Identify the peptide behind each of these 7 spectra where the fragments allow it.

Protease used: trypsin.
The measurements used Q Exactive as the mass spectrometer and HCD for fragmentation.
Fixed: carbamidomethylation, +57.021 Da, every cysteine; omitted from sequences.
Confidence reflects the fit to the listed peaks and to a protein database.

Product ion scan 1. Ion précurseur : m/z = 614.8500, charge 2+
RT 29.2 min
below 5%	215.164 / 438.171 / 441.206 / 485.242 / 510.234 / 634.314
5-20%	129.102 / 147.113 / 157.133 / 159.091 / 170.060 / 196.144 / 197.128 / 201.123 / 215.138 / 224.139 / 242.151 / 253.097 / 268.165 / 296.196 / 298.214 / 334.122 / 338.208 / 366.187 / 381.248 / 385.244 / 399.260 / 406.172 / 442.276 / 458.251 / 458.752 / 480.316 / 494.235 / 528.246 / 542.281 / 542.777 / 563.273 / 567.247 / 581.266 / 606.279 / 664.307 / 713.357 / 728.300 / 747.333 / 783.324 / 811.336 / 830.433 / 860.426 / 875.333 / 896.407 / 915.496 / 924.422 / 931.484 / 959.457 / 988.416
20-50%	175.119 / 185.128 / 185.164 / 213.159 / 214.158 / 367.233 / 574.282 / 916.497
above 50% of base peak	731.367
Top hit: IALTVPAGSQSGK [almost certain, 99%]
Fragment annotation: y1-H2O+ = 129.102 | y1+ = 147.113 | a2+ = 157.133 | b2+ = 185.128 | int VPA = 268.165 | b3+ = 298.214 | y8++ = 366.187 | b4-H2O+ = 381.248 | int ALTV = 385.244 | b4+ = 399.260 | int PAGSQ = 441.206 | b5-H2O+ = 480.316 | y6+ = 563.273 | y7+ = 634.314 | y8-H2O+ = 713.357 | y8+ = 731.367 | y9+ = 830.433 | y10+ = 931.484

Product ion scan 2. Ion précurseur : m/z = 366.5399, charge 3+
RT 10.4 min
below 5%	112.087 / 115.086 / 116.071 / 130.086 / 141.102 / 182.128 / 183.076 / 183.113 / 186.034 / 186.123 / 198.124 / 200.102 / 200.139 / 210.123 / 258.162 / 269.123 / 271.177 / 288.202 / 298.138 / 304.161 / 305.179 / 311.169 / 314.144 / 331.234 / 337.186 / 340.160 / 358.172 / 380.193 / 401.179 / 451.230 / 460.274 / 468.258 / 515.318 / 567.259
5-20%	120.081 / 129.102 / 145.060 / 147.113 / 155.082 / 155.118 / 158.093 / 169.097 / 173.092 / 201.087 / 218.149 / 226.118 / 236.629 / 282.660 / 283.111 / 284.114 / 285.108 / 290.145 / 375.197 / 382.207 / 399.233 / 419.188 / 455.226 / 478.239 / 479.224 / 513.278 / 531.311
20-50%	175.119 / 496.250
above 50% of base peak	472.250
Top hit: KAAQNIPAER [almost certain, 99%]
Fragment annotation: imm(R-NH3) = 112.087 | int PA-CO = 141.102 | y1-NH3+ = 158.093 | int PA = 169.097 | int AE-CO = 173.092 | y1+ = 175.119 | b2-H2O+ = 182.128 | int AE-H2O = 183.076 | b2-NH3+ = 183.113 | int AQ = 200.102 | b2+ = 200.139 | int AE = 201.087 | y4++ = 236.629 | b3+ = 271.177 | int PAE = 298.138 | y2+ = 304.161 | int AQN = 314.144 | y3-NH3+ = 358.172 | y3+ = 375.197 | b4-NH3+ = 382.207 | b4+ = 399.233 | y4-NH3+ = 455.226 | y4+ = 472.250 | b5-NH3+ = 496.250 | b5+ = 513.278

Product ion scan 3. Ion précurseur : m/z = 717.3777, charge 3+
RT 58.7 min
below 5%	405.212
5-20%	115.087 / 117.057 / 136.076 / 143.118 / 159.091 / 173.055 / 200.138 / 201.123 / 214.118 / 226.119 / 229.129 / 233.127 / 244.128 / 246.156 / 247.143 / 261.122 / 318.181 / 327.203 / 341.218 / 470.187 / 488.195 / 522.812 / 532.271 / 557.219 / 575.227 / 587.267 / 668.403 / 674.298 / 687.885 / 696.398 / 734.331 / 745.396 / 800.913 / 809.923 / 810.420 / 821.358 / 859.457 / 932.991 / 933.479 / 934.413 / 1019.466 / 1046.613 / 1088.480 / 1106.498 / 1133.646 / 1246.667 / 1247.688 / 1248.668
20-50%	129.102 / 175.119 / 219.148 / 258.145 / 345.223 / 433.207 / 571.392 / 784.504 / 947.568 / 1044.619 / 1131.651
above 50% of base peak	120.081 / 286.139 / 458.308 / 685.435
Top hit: DGLFVEDKDSPYVNLLVAR [about even, 50%]; else DGLFVEDKDSPYVNILVAR [about even, 50%]
I/L variants: identical fragment masses.
Fragment annotation for the first candidate: imm(F) = 120.081 | imm(Y) = 136.076 | b2+ = 173.055 | y1+ = 175.119 | int VN = 214.118 | int FV-CO = 219.148 | y2-NH3+ = 229.129 | int PY-CO = 233.127 | int DK = 244.128 | y2+ = 246.156 | int FV = 247.143 | a3+ = 258.145 | int PY = 261.122 | b3+ = 286.139 | int GLF = 318.181 | int VNL = 327.203 | int NLL = 341.218 | y3+ = 345.223 | a4+ = 405.212 | b4+ = 433.207 | y4+ = 458.308 | int EDKD = 488.195 | y9++ = 522.812 | b5+ = 532.271 | y5+ = 571.392 | y6-NH3+ = 668.403 | y6+ = 685.435 | y12++ = 687.885 | y13++ = 745.396 | y7+ = 784.504 | y14-H2O++ = 800.913 | y14++ = 809.923 | y14++ isotope = 810.420 | y15++ = 859.457 | y16++ = 932.991 | y8+ = 947.568 | b9+ = 1019.466 | y9+ = 1044.619 | b10-H2O+ = 1088.480 | b10+ = 1106.498 | y10+ = 1131.651 | y11+ = 1246.667

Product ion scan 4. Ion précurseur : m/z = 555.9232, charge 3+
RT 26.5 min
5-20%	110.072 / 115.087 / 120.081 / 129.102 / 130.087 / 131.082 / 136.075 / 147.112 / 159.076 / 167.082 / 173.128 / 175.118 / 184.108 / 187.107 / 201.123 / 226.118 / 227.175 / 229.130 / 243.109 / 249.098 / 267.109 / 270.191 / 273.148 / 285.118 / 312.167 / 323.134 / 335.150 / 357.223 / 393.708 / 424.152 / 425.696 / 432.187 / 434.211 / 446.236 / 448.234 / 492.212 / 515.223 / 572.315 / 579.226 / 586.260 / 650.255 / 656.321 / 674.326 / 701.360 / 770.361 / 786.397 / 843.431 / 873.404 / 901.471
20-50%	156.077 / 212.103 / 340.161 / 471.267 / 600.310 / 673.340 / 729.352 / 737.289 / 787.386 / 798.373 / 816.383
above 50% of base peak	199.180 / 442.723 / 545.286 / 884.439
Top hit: RISNEESISAM[+15.9949]FEH [almost certain, 99%]
Fragment annotation: imm(H) = 110.072 | imm(F) = 120.081 | y1+ = 156.077 | y2-H2O+ = 267.109 | b2+ = 270.191 | y2+ = 285.118 | b3+ = 357.223 | int M[+15.9949]FE = 424.152 | y7++ = 425.696 | y3+ = 432.187 | b4+ = 471.267 | y4-CH4SO+ = 515.223 | a5+ = 572.315 | y4+ = 579.226 | y5-CH4SO+ = 586.260 | b5+ = 600.310 | y5+ = 650.255 | a6+ = 701.360 | b6+ = 729.352 | y6+ = 737.289 | b7-H2O+ = 798.373 | b7+ = 816.383 | y8-CH4SO+ = 873.404

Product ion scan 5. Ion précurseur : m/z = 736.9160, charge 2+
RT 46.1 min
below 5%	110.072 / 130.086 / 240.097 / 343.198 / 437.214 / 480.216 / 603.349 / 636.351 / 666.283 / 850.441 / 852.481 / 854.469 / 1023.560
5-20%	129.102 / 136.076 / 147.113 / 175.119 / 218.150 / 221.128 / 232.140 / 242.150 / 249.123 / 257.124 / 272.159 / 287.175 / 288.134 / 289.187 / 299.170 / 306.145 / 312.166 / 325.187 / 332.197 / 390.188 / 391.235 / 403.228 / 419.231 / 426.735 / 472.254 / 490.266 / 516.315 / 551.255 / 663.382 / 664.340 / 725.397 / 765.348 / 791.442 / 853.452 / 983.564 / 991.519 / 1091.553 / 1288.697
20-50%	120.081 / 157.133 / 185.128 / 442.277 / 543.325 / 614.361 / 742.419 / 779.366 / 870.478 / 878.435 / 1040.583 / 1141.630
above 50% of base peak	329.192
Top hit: AIFTGLQQATLPGR [almost certain, 99%]
Fragment annotation: imm(F) = 120.081 | a2+ = 157.133 | y1+ = 175.119 | b2+ = 185.128 | int FT-CO = 221.128 | y2+ = 232.140 | int LQ = 242.150 | int FT = 249.123 | int QQ = 257.124 | int TGL = 272.159 | int FTG-H2O = 288.134 | int GLQ = 299.170 | int FTG = 306.145 | y3-NH3+ = 312.166 | y3+ = 329.192 | b3+ = 332.197 | int IFTG = 419.231 | y8-H2O++ = 426.735 | y4+ = 442.277 | b5-H2O+ = 472.254 | b5+ = 490.266 | y5+ = 543.325 | b6+ = 603.349 | y6+ = 614.361 | y7-NH3+ = 725.397 | y7+ = 742.419 | y8-NH3+ = 853.452 | y8+ = 870.478 | y9+ = 983.564 | y10-NH3+ = 1023.560 | y10+ = 1040.583 | y11+ = 1141.630 | y12+ = 1288.697

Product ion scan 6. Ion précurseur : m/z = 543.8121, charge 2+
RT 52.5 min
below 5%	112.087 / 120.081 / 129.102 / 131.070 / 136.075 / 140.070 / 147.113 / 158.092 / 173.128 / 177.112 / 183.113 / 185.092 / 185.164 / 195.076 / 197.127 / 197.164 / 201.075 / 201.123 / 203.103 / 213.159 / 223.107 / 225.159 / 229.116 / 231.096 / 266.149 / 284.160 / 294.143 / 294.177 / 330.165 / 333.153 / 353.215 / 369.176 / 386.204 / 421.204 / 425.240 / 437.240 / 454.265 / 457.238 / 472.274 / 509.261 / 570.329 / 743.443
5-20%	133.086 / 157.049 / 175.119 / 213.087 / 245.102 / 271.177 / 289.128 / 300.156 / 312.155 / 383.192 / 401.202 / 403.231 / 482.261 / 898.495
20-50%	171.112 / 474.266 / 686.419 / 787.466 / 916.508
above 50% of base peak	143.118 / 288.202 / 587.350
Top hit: GIETVLADLR [almost certain, 99%]
Fragment annotation: imm(R-NH3) = 112.087 | a2+ = 143.118 | y1-NH3+ = 158.092 | b2+ = 171.112 | int TV-CO = 173.128 | y1+ = 175.119 | int TV-H2O = 183.113 | int VL-CO = 185.164 | int TV = 201.123 | int ET-CO = 203.103 | int ET-H2O = 213.087 | int VL = 213.159 | int DL = 229.116 | int ET = 231.096 | y2-NH3+ = 271.177 | y2+ = 288.202 | y5++ = 294.177 | b3+ = 300.156 | int ETV-H2O = 312.155 | int ETV = 330.165 | b4-H2O+ = 383.192 | y3-NH3+ = 386.204 | b4+ = 401.202 | y3+ = 403.231 | y4-NH3+ = 457.238 | y4+ = 474.266 | b5-H2O+ = 482.261 | y5-NH3+ = 570.329 | y5+ = 587.350 | y6+ = 686.419 | y7+ = 787.466 | y8-H2O+ = 898.495 | y8+ = 916.508

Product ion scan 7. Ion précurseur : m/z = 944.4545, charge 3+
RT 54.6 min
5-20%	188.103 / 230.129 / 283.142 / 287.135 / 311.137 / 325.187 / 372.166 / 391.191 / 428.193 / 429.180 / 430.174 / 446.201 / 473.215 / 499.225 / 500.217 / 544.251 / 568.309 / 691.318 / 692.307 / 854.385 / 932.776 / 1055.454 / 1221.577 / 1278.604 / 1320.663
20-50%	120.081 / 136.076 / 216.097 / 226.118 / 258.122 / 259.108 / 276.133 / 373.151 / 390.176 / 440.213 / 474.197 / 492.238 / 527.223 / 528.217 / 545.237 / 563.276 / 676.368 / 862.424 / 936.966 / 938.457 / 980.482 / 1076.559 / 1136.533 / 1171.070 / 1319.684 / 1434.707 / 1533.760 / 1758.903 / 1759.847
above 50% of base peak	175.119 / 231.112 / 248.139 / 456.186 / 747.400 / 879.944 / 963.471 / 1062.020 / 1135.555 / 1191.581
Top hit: QFNTAFYSNPQVDKDLTDALATTDR [almost certain, 99%]
Fragment annotation: imm(F) = 120.081 | imm(Y) = 136.076 | y1+ = 175.119 | int NT-CO = 188.103 | int NT = 216.097 | int PQ = 226.118 | a2+ = 248.139 | b2-H2O+ = 258.122 | b2-NH3+ = 259.108 | b2+ = 276.133 | int FY-CO = 283.142 | int NTA = 287.135 | int FY = 311.137 | int PQV = 325.187 | b3-H2O+ = 372.166 | b3-NH3+ = 373.151 | b3+ = 390.176 | y3+ = 391.191 | int PQVD = 440.213 | b4-H2O+ = 473.215 | b4-NH3+ = 474.197 | y4+ = 492.238 | b5-H2O+ = 544.251 | b5-NH3+ = 545.237 | y5+ = 563.276 | int PQVDK = 568.309 | y6+ = 676.368 | b6-H2O+ = 691.318 | b6-NH3+ = 692.307 | y7+ = 747.400 | b7-H2O+ = 854.385 | y8+ = 862.424 | y16++ = 879.944 | y17++ = 936.966 | p-H2O+++ = 938.457 | y9+ = 963.471 | y18++ = 980.482 | b9-H2O+ = 1055.454 | y19++ = 1062.020 | y10+ = 1076.559 | y20++ = 1135.555 | y21++ = 1171.070 | y11+ = 1191.581 | y22++ = 1221.577 | y23++ = 1278.604 | y12+ = 1319.684 | y13+ = 1434.707 | y14+ = 1533.760 | y16+ = 1758.903